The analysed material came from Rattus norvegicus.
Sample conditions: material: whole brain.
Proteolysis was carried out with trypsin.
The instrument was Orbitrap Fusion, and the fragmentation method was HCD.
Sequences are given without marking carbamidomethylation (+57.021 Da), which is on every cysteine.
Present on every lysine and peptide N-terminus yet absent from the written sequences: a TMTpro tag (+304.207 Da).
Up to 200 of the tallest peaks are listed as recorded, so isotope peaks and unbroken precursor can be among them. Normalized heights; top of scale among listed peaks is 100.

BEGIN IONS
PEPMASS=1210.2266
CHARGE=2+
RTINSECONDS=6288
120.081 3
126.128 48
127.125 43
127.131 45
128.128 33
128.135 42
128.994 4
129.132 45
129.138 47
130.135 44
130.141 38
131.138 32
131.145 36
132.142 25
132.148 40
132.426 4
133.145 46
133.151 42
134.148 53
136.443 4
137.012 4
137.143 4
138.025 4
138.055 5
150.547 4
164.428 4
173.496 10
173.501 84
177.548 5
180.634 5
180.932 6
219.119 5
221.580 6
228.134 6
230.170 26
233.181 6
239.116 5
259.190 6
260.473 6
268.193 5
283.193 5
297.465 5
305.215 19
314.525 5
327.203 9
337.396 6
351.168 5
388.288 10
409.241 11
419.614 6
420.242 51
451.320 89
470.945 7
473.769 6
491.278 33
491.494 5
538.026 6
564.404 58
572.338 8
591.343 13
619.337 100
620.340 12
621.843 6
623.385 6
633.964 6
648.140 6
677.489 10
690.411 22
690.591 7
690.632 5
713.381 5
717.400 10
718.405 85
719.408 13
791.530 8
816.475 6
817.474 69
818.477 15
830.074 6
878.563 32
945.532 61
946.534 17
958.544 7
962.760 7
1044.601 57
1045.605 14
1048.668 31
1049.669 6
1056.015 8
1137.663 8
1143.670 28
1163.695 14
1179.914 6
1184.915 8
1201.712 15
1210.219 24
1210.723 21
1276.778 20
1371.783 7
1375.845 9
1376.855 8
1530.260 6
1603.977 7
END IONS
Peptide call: DAQVVQVVLDGLSNILK (confidence 99%)
PTMs: only the fixed ones
Molecular formula: C96[13C]14H189N23[15N]4O32
Calculated monoisotopic mass: 2418.4343 Da
Mass error: +1.8 ppm
Intensity explained: 80%
Bonds covered: 15 of 16
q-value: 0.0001
Source protein: Karyopherin subunit alpha 4 (Kpna4, F7FQB8)
Taxon: Rattus norvegicus
Neutral mass: 2418.439 Da
Order not shown by the fragments: G11-L12
Labelled peaks: tag reporter 126.13, tag reporter 127.13, tag reporter 127.13, tag reporter 128.13, tag reporter 128.14, tag reporter 129.13, tag reporter 129.14, tag reporter 130.14, tag reporter 130.14, tag reporter 131.14, tag reporter 131.15, tag reporter 132.14, tag reporter 132.15, tag reporter 133.15, tag reporter 133.15, tag reporter 134.15, QV internal 228.13, whole tag 305.22, QVV internal 327.20, b1 420.24, y1 451.32, b2 491.28, y2 564.40, a3 591.34, b3 619.34, b3 M+1 620.34, y3 677.49, a4 690.41, b4 718.41, b4 M+1 719.41, y4 791.53, b5 817.47, b5 M+1 818.48, y5 878.56, b6 945.53, b6 M+1 946.53, b7 1044.60, b7 M+1 1045.61, y7 1048.67, y7 M+1 1049.67, b8 1143.67, y8 1163.70, prec-NH3²⁺ 1201.71, prec²⁺ 1210.22, prec²⁺ M+1 1210.72, y9 1276.78, b10 1371.78, y10 1375.85, y10 M+1 1376.86